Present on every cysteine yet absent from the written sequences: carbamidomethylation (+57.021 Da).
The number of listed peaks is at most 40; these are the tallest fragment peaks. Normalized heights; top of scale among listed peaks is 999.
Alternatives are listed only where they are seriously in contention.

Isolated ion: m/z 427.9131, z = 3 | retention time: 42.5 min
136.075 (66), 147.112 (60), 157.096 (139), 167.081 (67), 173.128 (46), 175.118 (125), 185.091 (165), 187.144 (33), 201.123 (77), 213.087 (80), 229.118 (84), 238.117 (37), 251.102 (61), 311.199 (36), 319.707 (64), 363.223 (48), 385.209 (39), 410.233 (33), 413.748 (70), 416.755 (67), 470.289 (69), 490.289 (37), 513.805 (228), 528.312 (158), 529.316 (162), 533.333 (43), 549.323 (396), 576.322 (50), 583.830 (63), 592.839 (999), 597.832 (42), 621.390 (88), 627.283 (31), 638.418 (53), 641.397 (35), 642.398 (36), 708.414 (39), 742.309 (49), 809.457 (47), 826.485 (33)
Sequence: PSASLTSPPLRR (confident, 99%)
Modified residues: none
Molecular formula: C55H96N18O17
Share of listed intensity explained: 67%
Bonds covered: 8 of 11
Protein match: Sterol carrier protein 2 (Scp2, G3GW11)
Species: Cricetulus griseus
Precursor neutral mass: 1280.717 Da
Assigned peaks: 157.096 a2, 167.081 b2-18, 173.128 internal SL-28, 175.118 y1, 185.091 b2, 201.123 internal SL, 238.117 b3-18, 319.707 y5^2+, 363.223 y6^2+, 413.748 y7^2+, 470.289 y8^2+, 513.805 y9^2+, 549.323 y10^2+, 583.830 y11-18^2+, 592.839 y11^2+, 708.414 y6-17, 809.457 y7-17, 826.485 y7

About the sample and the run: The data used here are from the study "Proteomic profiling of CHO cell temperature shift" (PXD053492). The sample derives from Cricetulus griseus. Recorded for this sample: strain: CHO-K1 (monoclonal antibody producing); material: cells; medium: SFM-II; treatment: temperature shift to 31 °C. Proteolysis: trypsin. The instrument in this experiment was Orbitrap Eclipse; ions were fragmented by HCD.